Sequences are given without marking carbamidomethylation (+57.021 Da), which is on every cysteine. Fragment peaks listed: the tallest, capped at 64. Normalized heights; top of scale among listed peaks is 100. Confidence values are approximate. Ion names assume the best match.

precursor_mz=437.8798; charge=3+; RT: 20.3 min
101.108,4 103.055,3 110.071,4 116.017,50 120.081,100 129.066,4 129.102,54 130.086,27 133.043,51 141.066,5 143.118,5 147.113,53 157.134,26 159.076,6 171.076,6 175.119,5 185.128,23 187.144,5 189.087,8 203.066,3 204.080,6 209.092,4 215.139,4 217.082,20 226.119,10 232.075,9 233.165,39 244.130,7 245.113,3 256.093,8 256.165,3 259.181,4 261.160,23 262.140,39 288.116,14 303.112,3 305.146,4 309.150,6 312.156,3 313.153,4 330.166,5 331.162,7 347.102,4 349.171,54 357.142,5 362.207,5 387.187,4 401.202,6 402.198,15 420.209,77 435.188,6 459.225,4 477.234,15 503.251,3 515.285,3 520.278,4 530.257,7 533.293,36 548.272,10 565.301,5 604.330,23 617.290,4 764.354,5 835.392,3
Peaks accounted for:
147.113: y1 +K
262.140: y2 +D
349.171: y3 +S
420.209: y4 +A
533.293: y5 +L
604.330: y6 +A
764.354: y7 +C
835.392: y8 +A
261.160: b2 +FL
362.207: b3 +T
477.234: b4 +D
548.272: b5 +A
129.102: y1-H2O
130.086: y1-NH3
244.130: y2-H2O
245.113: y2-NH3
331.162: y3-H2O
402.198: y4-H2O
515.285: y5-H2O
459.225: b4-H2O
530.257: b5-H2O
233.165: a2
520.278: a5
141.066: internal AS-H2O
157.134: internal AL-CO
159.076: internal AS
185.128: internal AL
187.144: internal LT-CO
189.087: internal TD-CO
203.066: internal SD
204.080: internal AC-CO
215.139: internal LT
217.082: internal TD
232.075: internal AC
256.165: internal ALA
288.116: internal TDA
303.112: internal ACA
312.156: internal LTD-H2O
330.166: internal LTD
347.102: internal DAC
387.187: internal LASD
401.202: internal LTDA
101.108: immonium K
120.081: immonium F
133.043: immonium C(cam)
Best candidate: FLTDACALASDK
Estimated confidence: almost certain
Alternatives: none close
PTMs: only the fixed ones | Error: -0.1 ppm | Backbone bonds with an ion: 10 of 11 | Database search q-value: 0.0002 | Precursor neutral mass: 1310.618 Da

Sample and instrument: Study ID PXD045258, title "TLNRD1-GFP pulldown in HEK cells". The specimen is from Homo sapiens. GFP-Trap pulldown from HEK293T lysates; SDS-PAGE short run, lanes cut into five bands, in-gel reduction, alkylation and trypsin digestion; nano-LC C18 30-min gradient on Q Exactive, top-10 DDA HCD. Sample details: strain: HEK293T; material: cell lysate; genotype: transient expression of GFP-TLNRD1; treatment: GFP-TLNRD1 bait; medium: DMEM with 10% fetal bovine serum; extract: GFP-Trap pulldown. Enzyme: trypsin. The measurements used Orbitrap Fusion Lumos as the mass spectrometer and HCD for fragmentation.